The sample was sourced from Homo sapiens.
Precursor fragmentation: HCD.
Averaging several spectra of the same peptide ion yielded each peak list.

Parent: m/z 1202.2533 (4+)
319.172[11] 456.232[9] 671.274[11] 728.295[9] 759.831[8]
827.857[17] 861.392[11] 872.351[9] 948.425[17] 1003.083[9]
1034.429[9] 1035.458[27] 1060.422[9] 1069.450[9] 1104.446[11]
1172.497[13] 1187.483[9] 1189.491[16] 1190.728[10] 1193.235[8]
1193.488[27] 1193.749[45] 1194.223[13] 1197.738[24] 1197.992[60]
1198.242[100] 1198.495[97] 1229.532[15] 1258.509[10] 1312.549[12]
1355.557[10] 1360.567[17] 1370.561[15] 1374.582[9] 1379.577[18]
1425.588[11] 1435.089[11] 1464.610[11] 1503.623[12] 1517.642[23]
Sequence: SSTRGQHGSGSGESSGFGHHESSSGQSSSYSQHGSGSGHSSGYGQHGSR (confidence 0.90)
Modifications: none
Elemental formula: C189H277N71O79
Monoisotopic mass: 4804.9840 Da
Intensity explained: 65%
Assignments: [(319.172, "y3"), (456.232, "y4"), (827.857, "y17++"), (861.392, "y8"), (948.425, "y9"), (1035.458, "y10"), (1172.497, "y11"), (1193.488, "y36+++"), (1197.738, "precursor-H2O++++"), (1197.992, "precursor-NH3++++"), (1198.242, "precursor-NH3++++ isotope"), (1198.495, "precursor-NH3++++ 2nd isotope"), (1229.532, "y12"), (1355.557, "y14-H2O"), (1370.561, "y28++"), (1435.089, "y29++"), (1503.623, "y30++"), (1517.642, "y16")]